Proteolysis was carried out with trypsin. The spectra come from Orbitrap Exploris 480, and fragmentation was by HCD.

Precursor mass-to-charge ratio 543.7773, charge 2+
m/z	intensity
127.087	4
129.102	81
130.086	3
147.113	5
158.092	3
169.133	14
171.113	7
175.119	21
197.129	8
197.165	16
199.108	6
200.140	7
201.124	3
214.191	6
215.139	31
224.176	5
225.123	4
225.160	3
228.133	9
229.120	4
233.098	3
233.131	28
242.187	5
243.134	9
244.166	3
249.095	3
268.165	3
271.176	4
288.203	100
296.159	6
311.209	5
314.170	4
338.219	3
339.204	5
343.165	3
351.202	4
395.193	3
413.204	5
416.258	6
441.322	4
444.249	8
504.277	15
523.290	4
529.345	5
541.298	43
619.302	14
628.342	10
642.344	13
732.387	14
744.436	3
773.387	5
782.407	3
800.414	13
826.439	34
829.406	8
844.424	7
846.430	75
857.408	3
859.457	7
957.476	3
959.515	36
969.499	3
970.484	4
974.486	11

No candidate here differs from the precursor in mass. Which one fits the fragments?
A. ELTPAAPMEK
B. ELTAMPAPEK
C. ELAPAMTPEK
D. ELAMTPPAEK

D
Ion matches (b and y): 3 for A, 5 for B, 5 for C and 8 for D.

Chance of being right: 99%
What each peak is: {"y1-H2O": 129.102, "y1-NH3": 130.086, "y1": 147.113, "a2": 215.139, "b2-H2O": 225.123, "b2": 243.134, "b3-H2O": 296.159, "b3": 314.170, "y4": 444.249, "y5-H2O": 523.290, "y5": 541.298, "y6": 642.344, "y7": 773.387, "y8": 844.424}
Probable co-eluting peptide: KINIDTDIR, charge 2, m/z 544.31; its peaks: y1 175.119, b2 242.187, y2 288.203, y4 504.277, y5 619.302, y6 732.387, b7 800.414, y7 846.430, y8 959.515